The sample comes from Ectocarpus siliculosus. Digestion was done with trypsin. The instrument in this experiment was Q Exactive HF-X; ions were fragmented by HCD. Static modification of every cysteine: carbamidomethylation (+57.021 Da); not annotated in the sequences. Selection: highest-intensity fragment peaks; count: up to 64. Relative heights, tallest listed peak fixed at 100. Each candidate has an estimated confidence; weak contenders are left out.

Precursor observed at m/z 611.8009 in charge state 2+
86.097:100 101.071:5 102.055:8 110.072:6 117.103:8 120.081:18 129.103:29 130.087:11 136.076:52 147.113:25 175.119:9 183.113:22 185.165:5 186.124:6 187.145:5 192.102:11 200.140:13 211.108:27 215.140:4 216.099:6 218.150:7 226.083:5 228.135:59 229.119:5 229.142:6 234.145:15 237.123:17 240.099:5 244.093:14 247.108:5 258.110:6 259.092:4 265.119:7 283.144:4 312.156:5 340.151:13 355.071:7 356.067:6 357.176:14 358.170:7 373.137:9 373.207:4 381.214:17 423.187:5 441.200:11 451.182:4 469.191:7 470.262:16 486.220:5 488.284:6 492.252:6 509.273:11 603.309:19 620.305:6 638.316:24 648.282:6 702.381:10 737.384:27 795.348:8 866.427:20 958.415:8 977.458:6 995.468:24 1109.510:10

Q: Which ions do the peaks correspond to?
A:
147.113: y1
234.145: y2
381.214: y3
509.273: y4
638.316: y5
737.384: y6
866.427: y7
995.468: y8
1109.510: y9
228.135: b2
357.176: b3
486.220: b4
129.103: y1-H2O
130.087: y1-NH3
620.305: y5-H2O
977.458: y8-H2O
211.108: b2-NH3
340.151: b3-NH3
469.191: b4-NH3
200.140: a2
216.099: internal-NE-CO
226.083: internal-NE-H2O
229.119: internal-EV
240.099: internal-EQ-H2O
244.093: internal-NE
258.110: internal-EQ
259.092: internal-EE
373.137: internal-NEE
86.097: imm(L/I)
101.071: imm(Q)
102.055: imm(E)
120.081: imm(F)

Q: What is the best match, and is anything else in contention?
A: LNEEVEQFSK (prob. 99%)

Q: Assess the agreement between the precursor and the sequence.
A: Compared with the calculated m/z (611.8011), the error amounts to -0.4 ppm.

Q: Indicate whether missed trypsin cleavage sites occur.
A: No site was missed.